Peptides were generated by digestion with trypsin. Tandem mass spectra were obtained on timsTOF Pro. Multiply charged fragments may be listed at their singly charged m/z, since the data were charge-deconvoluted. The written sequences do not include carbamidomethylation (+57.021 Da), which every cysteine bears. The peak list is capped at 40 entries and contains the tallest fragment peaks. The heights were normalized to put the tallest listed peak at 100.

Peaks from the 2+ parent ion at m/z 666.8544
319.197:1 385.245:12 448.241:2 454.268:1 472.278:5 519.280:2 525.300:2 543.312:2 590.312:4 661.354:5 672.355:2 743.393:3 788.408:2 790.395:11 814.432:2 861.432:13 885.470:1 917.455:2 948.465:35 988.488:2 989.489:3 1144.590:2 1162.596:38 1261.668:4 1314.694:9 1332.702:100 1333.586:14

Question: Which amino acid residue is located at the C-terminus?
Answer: Lysine, symbol K.

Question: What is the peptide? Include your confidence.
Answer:
1. AVK[hydroxyisobutyryl]SAEAAAEATK	0.90

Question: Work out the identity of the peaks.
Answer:
* 319.197 = y3
* 385.245 = b3
* 448.241 = y4
* 454.268 = b4-18
* 472.278 = b4
* 519.280 = y5
* 525.300 = b5-18
* 543.312 = b5
* 590.312 = y6
* 661.354 = y7
* 672.355 = b6
* 743.393 = b7
* 790.395 = y8
* 814.432 = b8
* 861.432 = y9
* 885.470 = b9
* 948.465 = y10
* 1144.590 = y11-18
* 1162.596 = y11
* 1261.668 = y12
* 1332.702 = prec

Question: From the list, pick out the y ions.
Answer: y3, y4, y5, y6, y7, y8, y9, y10, y11 and y12.

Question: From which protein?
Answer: Triokinase/FMN cyclase (Tkfc, Q8VC30), residues 523 to 535.

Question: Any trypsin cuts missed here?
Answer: Missed sites: 0.